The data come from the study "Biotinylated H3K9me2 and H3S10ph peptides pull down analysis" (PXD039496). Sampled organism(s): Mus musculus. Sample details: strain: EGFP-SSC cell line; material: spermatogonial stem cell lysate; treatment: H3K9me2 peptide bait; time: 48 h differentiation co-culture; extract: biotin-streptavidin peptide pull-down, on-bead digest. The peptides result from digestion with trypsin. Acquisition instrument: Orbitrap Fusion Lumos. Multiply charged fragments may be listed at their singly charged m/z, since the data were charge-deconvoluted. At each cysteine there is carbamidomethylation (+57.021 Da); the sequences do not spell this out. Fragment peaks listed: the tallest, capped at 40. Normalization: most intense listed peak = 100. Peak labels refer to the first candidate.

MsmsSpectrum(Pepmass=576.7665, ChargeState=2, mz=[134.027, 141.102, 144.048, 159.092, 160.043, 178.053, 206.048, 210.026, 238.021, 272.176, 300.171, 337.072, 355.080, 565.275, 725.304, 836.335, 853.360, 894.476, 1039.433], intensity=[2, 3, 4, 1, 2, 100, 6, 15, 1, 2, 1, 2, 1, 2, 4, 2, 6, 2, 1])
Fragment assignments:
m/z 565.275: y5
m/z 725.304: y6
m/z 853.360: y7
m/z 1039.433: y8
m/z 300.171: b2
m/z 836.335: y7-NH3
m/z 272.176: a2
m/z 159.092: immonium W
Peptide call: LWQCGEGFR, high
Molecular formula: C51H73N15O14S | Monoisotopic mass: 1151.5182 Da | Bonds covered: 4 of 8 | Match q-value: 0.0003 | Protein: U3 small nucleolar RNA-interacting protein 2 (Rrp9, Q91WM3) | Protein positions: 402-410 | Organism: Mus musculus | Neutral mass: 1151.518 Da | Residues whose order the peaks leave open: G5-R9